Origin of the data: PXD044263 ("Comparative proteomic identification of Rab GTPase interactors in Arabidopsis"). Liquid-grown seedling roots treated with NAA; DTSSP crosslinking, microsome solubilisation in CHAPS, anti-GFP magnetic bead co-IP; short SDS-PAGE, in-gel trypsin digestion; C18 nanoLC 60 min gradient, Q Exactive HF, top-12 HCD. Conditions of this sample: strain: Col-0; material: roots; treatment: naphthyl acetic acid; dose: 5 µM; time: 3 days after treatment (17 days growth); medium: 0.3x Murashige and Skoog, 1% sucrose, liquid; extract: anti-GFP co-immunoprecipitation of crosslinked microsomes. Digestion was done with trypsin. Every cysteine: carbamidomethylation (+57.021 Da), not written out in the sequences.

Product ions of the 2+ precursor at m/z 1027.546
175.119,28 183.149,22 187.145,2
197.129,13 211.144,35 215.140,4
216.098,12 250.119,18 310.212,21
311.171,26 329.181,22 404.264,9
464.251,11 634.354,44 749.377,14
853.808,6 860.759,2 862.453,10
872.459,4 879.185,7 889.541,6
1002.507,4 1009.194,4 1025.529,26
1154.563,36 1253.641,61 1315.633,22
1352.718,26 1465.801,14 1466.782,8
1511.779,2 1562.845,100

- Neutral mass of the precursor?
  2053.077 Da, i.e. (m/z − 1.00728) × 2.

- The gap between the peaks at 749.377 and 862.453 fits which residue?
  The observed gap, 113.076, agrees with the residue mass of leucine or isoleucine (L/I), 113.084.

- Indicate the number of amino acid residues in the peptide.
  Length: 17 residues.

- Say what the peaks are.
  y1	175.119
y3	404.264
y5	634.354
y6	749.377
y7	862.453
y8	1025.529
y9	1154.563
y10	1253.641
y11	1352.718
y12	1465.801
y13	1562.845
b2	215.140
b3	329.181
b2-H2O	197.129
b3-H2O	311.171
a2	187.145
internal PL-CO	183.149
internal PL	211.144
internal TN	216.098
internal PLV	310.212

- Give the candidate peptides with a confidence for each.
  LTNYPLVVEYLDTETKR
Certainty: 0.99
Other contenders: n/a

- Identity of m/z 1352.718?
  It is y11 at m/z 1352.718: the last 11 residues (VVEYLDTETKR), charge 1+.

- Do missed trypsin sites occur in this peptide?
  Missed after K16; count 1.